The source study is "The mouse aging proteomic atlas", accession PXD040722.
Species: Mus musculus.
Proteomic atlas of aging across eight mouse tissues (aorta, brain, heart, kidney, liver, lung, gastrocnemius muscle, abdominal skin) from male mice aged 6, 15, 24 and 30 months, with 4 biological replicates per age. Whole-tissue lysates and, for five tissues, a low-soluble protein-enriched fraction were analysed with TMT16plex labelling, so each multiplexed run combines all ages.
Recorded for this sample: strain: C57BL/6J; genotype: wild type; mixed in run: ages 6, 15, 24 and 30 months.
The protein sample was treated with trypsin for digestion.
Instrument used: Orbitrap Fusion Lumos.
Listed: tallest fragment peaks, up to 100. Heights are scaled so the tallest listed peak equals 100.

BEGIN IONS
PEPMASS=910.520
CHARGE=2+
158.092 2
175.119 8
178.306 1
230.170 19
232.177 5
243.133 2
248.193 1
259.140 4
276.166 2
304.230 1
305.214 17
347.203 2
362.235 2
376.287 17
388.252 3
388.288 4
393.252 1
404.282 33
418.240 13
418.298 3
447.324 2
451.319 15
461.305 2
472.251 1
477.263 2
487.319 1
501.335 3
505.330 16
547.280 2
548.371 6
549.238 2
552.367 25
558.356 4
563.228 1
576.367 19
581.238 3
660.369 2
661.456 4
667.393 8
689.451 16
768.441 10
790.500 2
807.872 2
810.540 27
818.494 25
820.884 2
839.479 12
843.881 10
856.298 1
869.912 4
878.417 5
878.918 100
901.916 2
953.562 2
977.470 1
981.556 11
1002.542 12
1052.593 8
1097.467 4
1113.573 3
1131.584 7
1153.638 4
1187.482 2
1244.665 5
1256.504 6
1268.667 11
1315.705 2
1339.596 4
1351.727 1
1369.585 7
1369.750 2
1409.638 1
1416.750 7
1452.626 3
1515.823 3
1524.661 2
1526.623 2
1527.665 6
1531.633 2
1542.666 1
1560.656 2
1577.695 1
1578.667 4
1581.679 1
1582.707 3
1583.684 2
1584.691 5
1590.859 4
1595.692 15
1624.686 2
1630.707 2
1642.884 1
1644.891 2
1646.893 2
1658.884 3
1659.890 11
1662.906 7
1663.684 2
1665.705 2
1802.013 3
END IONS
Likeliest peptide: [+304.2071]-VTALEYATDTK[+304.2071] - 0.99
Modifications: a TMTpro tag on the N-terminus and a TMTpro tag on K11 | Formula: C69[13C]14H136N14[15N]4O26 | Calculated monoisotopic mass: 1819.0224 Da | Matched intensity: 46% | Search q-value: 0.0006 | From protein: Haloacid dehalogenase-like hydrolase domain-containing protein 2 (Hdhd2, Q3UGR5) | Location: 163-173 | Taxon: Mus musculus | Observed mass: 1819.025 Da | Termini: one end was not made by the enzyme
What each peak is: b1 404.282; y2 552.367; b5 818.494; b3 576.367; intact tag 305.214; a1 376.287; b4 689.451; b2 505.330; y1 451.319; y6 1002.542; y5 839.479; b6 981.556; b9 1268.667; y4 768.441; b7 1052.593; y3 667.393; y10 1416.750; y7 1131.584; a3 548.371; y8 1244.665; a4 661.456; b3-H2O 558.356; b8 1153.638; y7-H2O 1113.573; LE internal 243.133; a5 790.500; y9 1315.705; a6 953.562; b2-H2O 487.319